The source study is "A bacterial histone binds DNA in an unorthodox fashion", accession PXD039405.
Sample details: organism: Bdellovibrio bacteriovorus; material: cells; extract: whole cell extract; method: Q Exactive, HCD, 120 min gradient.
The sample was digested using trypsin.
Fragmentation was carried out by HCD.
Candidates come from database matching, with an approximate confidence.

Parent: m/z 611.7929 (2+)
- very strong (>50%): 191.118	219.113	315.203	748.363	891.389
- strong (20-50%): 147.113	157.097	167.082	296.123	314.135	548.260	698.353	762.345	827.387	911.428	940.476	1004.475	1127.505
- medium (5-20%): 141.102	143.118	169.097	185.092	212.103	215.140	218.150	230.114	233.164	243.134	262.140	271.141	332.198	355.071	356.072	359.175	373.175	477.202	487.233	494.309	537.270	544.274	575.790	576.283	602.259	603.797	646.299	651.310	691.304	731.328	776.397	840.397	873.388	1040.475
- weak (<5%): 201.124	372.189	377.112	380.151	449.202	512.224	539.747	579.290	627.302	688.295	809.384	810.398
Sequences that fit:
- AFLEAM[Oxidation]NDPAK 99%
Formula: C53H83N13O18S; Calculated monoisotopic mass: 1221.5700 Da; Precursor error: +1.0 ppm; Intensity explained: 39%; Bonds covered: 8 of 10; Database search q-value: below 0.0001; From protein: Penicillin-binding protein 1A (B9G79_17495, A0A1Z3NCN7); Residues: 698-708; Protein's organism: Bdellovibrio bacteriovorus; Neutral mass: 1221.571 Da
Fragment assignments:
ion	m/z
a2	191.118
b2	219.113
y8	891.389
y3	315.203
y7	762.345
y9	1004.475
y8-CH4SO	827.387
y9-CH4SO	940.476
y1	147.113
y6	691.304
y5	544.274
b3	332.198
y2	218.150
internal-M[Oxidation]ND	377.112
y2-NH3	201.124